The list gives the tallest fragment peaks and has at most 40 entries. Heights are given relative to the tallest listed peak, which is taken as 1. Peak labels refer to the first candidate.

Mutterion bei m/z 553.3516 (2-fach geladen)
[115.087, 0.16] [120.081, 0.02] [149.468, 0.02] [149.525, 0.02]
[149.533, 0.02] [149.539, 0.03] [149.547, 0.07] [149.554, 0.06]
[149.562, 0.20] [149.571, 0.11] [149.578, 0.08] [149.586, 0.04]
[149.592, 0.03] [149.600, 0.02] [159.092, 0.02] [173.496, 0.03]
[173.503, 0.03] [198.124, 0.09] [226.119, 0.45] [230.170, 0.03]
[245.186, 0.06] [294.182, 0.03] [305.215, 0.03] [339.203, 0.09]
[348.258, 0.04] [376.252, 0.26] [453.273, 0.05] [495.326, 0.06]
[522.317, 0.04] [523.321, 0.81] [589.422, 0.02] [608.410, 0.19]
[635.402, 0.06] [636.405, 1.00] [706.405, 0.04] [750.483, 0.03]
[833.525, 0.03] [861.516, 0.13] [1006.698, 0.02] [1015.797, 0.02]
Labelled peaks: 120.081 (imm F), 198.124 (int PQ-28), 226.119 (int PQ), 245.186 (y2), 305.215 (cleaved tag), 339.203 (int IPQ), 348.258 (a1), 376.252 (b1), 453.273 (y4-17), 495.326 (a2), 523.321 (b2), 608.410 (a3), 636.405 (b3), 833.525 (a5), 861.516 (b5)
Best match: (+304.21)-AFIPQLL (75%)
Precursor neutral mass: 1104.689 Da

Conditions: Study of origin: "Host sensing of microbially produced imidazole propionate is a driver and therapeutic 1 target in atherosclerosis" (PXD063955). Organism: Mus musculus. Digestion protease: trypsin. The fragmentation method was HCD, and the measurements were made on Orbitrap Fusion.